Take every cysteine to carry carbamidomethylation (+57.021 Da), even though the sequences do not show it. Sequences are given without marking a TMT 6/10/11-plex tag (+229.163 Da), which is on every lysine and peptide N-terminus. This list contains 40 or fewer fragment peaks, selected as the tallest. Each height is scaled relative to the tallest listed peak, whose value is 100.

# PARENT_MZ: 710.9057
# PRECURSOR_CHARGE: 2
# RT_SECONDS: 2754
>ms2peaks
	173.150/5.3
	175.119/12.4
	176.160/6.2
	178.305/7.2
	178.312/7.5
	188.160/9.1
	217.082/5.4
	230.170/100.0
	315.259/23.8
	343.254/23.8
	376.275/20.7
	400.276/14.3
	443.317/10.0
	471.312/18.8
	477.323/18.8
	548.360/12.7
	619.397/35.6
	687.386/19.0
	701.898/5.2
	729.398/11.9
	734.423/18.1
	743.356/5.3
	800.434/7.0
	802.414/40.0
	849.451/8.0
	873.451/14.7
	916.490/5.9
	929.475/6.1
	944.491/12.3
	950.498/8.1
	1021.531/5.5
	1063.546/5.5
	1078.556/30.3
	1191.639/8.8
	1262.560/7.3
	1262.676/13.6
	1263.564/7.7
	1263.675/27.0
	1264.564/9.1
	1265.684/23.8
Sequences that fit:
1. IGATDDAATK: 99%
Mods: only the fixed ones
Chemical formula: C55[13C]8H107N13[15N]2O21
Calculated monoisotopic mass: 1419.7975 Da
Share of listed intensity explained: 71%
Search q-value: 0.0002
Taxon: Mus musculus
Observed mass: 1419.797 Da
Annotation:
m/z 376.28: y1
m/z 477.32: y2
m/z 548.36: y3
m/z 619.40: y4
m/z 734.42: y5
m/z 849.45: y6
m/z 950.50: y7
m/z 1021.53: y8
m/z 1078.56: y9
m/z 343.25: b1
m/z 400.28: b2
m/z 471.31: b3
m/z 687.39: b5
m/z 802.41: b6
m/z 873.45: b7
m/z 944.49: b8
m/z 315.26: a1
m/z 443.32: a3
m/z 916.49: a8
m/z 701.90: precursor-H2O²⁺
m/z 217.08: int TD
m/z 230.17: whole tag

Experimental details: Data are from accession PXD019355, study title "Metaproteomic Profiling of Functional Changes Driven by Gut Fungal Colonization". The sample comes from Mus musculus. The sample: material: jejunal tissue. The protease used was trypsin. For these measurements the instrument was Orbitrap Fusion Lumos and fragmentation was done by HCD.